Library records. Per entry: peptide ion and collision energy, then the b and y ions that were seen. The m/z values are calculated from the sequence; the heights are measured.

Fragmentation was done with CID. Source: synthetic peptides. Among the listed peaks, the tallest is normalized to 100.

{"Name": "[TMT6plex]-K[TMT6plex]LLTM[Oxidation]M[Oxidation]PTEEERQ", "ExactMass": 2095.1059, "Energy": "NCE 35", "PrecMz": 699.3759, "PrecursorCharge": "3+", "MZ": [407.302, 432.220, 457.826, 531.343, 604.861, 642.266, 768.432, 832.954, 888.406], "rel": [67, 67, 100, 33, 67, 67, 33, 100, 67], "ann": ["b3++", "y3", "b4++", "b5++", "b6++", "y10++", "b9++", "b10++", "y7"]}

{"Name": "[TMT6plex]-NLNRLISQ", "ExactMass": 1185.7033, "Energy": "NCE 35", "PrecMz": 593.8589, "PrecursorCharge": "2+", "MZ": [234.108, 344.213, 347.193, 364.224, 420.766, 422.256, 457.297, 460.277, 477.308, 520.824, 571.340, 616.378, 727.441, 730.421, 840.525, 843.505, 953.609, 1040.641], "rel": [11, 23, 3, 31, 19, 1, 11, 3, 41, 76, 100, 8, 9, 16, 5, 35, 12, 12], "ann": ["y2", "b1", "y3", "b4++", "b5++", "y7++", "b2", "y4", "b6++", "b7++", "b3", "y5", "b4", "y6", "b5", "y7", "b6", "b7"]}

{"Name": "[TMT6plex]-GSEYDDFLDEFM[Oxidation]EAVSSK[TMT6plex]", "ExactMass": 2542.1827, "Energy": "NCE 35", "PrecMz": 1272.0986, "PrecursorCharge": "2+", "MZ": [503.266, 550.340, 649.408, 720.445, 781.357, 849.488, 896.383, 1043.452, 1143.592, 1156.536, 1387.661, 1400.605, 1547.674, 1647.814, 1762.841, 1823.752, 1993.857], "rel": [11, 22, 11, 22, 67, 11, 100, 17, 6, 17, 11, 17, 11, 33, 17, 6, 11], "ann": ["b3", "y3", "y4", "y5", "b5", "y6", "b6", "b7", "y8", "b8", "y10", "b10", "b11", "y12", "y13", "b13", "b15"]}

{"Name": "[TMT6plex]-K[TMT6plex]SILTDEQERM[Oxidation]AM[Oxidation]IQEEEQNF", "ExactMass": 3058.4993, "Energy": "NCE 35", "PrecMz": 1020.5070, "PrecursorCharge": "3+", "MZ": [408.188, 450.818, 501.342, 537.230, 558.855, 587.428, 623.376, 666.273, 687.406, 751.927, 779.337, 787.544, 795.316, 829.978, 843.859, 900.628, 903.495, 907.888, 923.374, 939.014, 972.409, 1001.676, 1036.458, 1069.073, 1116.703, 1133.103, 1183.494, 1197.624, 1245.745, 1262.145, 1326.667, 1373.804, 1390.696, 1502.847, 1557.667, 1943.811], "rel": [2, 2, 7, 6, 44, 4, 9, 4, 11, 19, 2, 4, 7, 22, 6, 9, 15, 11, 37, 52, 11, 6, 20, 100, 13, 93, 7, 72, 6, 72, 74, 4, 46, 4, 2, 4], "ann": ["y3", "b4++", "b5++", "y4", "b6++", "b1", "b7++", "y5", "b8++", "b9++", "y12++", "b3", "y6", "b10++", "y13++", "b4", "b11++", "y14++", "y7", "b12++", "y15++", "b5", "y8", "b14++", "b6", "b15++", "y9", "b16++", "b7", "b17++", "b18++", "b8", "b19++", "b9", "y12", "y15"]}